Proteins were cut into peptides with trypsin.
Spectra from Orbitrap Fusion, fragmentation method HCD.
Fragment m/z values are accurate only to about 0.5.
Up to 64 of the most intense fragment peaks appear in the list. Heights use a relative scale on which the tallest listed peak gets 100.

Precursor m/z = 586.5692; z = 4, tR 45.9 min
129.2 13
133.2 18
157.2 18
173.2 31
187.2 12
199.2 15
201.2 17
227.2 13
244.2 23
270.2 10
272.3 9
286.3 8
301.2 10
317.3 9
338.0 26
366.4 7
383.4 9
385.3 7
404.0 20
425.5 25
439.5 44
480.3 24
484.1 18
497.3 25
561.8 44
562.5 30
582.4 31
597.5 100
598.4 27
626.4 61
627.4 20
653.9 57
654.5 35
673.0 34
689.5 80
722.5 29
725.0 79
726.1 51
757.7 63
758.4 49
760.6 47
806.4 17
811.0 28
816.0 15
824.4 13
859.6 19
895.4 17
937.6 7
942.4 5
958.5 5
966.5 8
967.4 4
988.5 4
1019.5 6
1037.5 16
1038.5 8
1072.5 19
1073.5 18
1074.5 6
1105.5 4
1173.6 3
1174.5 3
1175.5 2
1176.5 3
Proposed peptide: no reliable match